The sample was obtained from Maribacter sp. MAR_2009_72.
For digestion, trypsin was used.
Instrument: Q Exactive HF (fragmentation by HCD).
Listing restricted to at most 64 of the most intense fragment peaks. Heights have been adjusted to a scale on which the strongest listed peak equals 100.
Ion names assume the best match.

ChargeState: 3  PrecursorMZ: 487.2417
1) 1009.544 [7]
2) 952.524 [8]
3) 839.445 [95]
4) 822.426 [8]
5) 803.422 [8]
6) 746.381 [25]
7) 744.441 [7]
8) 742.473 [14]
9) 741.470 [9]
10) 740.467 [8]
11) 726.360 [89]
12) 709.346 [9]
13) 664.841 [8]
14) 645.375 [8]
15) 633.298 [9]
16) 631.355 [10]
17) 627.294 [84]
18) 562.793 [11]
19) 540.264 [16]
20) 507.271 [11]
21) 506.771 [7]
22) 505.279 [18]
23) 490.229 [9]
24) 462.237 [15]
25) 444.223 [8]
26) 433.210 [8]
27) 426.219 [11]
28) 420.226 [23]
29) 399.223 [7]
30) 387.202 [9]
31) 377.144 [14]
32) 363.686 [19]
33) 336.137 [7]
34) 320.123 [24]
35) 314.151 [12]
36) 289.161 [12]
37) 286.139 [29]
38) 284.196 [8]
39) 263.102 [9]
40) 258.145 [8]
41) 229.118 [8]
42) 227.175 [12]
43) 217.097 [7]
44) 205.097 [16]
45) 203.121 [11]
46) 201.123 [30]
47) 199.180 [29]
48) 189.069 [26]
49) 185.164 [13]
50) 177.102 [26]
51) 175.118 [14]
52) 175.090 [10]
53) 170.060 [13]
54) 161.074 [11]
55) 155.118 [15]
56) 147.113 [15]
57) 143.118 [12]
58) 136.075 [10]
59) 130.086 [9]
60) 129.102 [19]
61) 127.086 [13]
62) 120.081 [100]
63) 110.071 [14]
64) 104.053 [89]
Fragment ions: {"y1 +R": 175.118, "y3 +GG": 289.161, "y4 +H": 426.219, "y5 +N": 540.264, "y6 +S": 627.294, "y6++": 314.151, "y7 +V": 726.360, "y7++": 363.686, "y8 +I": 839.445, "y8++": 420.226, "y9 +I": 952.524, "y10 +G": 1009.544, "y10++": 505.279, "y11++ +D": 562.793, "y13++ +GF": 664.841, "b2 +MG": 189.069, "b3 +F": 336.137, "y4-NH3++": 205.097, "y8-NH3": 822.426, "a2": 161.074, "internal II-CO": 199.180, "internal II": 227.175, "internal FD": 263.102, "internal GII": 284.196, "internal DGI": 286.139, "internal GFD": 320.123, "internal GFDG": 377.144, "internal DGII": 399.223, "internal FDGI": 433.210, "immonium M": 104.053, "immonium H": 110.071, "immonium F": 120.081}
Putative IDs:
* MGFDGIIVSNHGGR [99%]
PTMs: none
Formula: C62H98N20O19S
Calculated mass: 1458.7038 Da
Explained intensity: 68%
Bonds covered: 12 of 13
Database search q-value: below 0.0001
Residues whose order the peaks leave open: none